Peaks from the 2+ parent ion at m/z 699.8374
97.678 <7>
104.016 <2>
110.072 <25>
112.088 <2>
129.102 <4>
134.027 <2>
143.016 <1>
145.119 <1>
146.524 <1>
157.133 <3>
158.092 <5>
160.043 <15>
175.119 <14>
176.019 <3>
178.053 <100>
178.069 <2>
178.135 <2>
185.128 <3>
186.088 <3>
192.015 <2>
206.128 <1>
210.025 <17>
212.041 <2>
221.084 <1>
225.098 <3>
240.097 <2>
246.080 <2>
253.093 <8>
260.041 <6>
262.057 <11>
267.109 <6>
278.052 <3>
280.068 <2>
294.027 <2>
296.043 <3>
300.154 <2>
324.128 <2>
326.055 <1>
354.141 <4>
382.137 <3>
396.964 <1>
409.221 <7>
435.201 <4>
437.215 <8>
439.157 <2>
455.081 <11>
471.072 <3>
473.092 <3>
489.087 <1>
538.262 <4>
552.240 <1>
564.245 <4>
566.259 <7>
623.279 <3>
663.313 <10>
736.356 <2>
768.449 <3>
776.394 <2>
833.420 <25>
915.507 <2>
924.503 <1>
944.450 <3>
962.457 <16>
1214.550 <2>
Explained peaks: {"imm(H)": 110.072, "imm(R-NH3)": 112.088, "a2": 157.133, "y1-NH3": 158.092, "y1": 175.119, "b2": 185.128, "b3": 300.154, "internal ADH": 324.128, "internal DHE": 382.137, "b8-H2O++": 409.221, "y3": 435.201, "b4": 437.215, "internal DHEG": 439.157, "a5": 538.262, "y4": 564.245, "b5": 566.259, "b6": 623.279, "y5": 663.313, "b7": 736.356, "y6": 776.394, "y7": 833.420, "y8-H2O": 944.450, "y8": 962.457, "y10": 1214.550}
Best hit: LADHEGIVEMER
Assignment confidence: 0.99
Monoisotopic mass: 1397.6609 Da | Mass error: -0.5 ppm | Share of listed intensity explained: 39% | Backbone bonds with an ion: 9 of 11 | Measured neutral mass: 1397.660 Da | Order not fixed by the main ion series: L1-A2, M10-E11

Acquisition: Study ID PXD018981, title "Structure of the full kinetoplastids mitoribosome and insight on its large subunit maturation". The study's record names Leishmania tarentolae and Trypanosoma cruzi cruzi. Digestion of the proteins employed trypsin. Run on Q Exactive, fragmented with HCD.